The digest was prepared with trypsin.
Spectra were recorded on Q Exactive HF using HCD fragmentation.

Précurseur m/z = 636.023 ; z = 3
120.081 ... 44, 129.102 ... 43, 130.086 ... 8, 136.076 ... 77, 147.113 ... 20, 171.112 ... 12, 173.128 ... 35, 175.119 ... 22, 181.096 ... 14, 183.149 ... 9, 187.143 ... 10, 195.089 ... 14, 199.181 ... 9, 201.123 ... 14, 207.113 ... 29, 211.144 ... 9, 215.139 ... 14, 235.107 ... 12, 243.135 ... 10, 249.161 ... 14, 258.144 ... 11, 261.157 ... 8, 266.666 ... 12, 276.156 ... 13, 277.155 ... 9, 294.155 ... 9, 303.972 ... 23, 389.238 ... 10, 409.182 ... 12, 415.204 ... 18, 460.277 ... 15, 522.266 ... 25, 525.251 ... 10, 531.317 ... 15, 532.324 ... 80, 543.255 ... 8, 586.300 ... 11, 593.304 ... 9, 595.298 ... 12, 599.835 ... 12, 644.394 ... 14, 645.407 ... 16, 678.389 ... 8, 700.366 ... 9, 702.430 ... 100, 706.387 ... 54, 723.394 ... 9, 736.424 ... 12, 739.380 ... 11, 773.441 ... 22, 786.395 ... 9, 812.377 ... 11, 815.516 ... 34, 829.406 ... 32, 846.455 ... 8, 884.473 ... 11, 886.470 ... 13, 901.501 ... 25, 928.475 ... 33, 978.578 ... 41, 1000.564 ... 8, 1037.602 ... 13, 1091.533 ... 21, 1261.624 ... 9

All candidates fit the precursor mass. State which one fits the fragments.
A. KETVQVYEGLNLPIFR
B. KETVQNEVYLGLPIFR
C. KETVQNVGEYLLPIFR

The answer is B. Match counts for b and y ions: 6 for A, 13 for B and 7 for C.

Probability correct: 0.99
Annotation: 175.12 = y1; 532.32 = y4; 266.67 = y4++; 645.41 = y5; 702.43 = y6; 815.52 = y7; 978.58 = y8; 258.14 = b2; 700.37 = b6; 829.41 = b7; 415.20 = b7++; 928.48 = b8; 1091.53 = b9; 812.38 = b7-NH3; 171.11 = int LG; 173.13 = int TV-CO; 183.15 = int LP-CO; 201.12 = int TV; 211.14 = int LP; 249.16 = int YL-CO; 277.16 = int YL; 120.08 = Imm-F; 136.08 = Imm-Y